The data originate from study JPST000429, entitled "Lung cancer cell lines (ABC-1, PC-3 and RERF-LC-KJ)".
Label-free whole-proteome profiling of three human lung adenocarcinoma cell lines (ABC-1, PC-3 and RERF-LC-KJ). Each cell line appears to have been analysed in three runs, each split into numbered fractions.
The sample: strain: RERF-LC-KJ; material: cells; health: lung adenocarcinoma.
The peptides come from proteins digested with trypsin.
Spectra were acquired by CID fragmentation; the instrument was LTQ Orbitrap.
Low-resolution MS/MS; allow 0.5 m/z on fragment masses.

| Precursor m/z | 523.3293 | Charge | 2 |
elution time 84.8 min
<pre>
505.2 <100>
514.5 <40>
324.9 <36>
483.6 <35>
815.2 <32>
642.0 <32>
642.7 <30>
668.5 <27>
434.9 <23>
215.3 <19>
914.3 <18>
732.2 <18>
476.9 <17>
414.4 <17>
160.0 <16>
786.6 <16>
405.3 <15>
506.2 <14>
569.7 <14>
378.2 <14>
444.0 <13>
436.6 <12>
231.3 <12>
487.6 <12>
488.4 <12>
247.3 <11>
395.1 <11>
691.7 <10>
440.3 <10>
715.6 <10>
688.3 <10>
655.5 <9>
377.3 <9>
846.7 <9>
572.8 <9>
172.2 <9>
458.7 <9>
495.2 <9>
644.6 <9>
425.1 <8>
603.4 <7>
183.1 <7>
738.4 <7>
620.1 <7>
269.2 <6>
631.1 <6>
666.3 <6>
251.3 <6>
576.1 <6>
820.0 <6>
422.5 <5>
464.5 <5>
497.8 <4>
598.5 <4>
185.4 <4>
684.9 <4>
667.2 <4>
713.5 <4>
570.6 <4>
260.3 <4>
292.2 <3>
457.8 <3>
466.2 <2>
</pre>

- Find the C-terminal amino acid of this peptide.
  Leucine or isoleucine, i.e. L/I.

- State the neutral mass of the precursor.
  Using (m/z − 1.00728) × 2, the mass is 1044.644 Da.

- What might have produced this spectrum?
  MKPLVVFVL - 98%

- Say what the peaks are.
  [(231.3, "y2"), (378.2, "y3"), (786.6, "y7"), (260.3, "b2"), (668.5, "b6"), (514.5, "precursor-H2O²⁺")]

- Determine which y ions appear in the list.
  y2, y3 and y7.

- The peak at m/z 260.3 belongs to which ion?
  The ion b2 gives the peak at m/z 260.3; it corresponds to the first 2 residues (MK), charge 1+.

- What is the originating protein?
  UMP-CMP kinase (CMPK1, P30085), residues 1 to 9.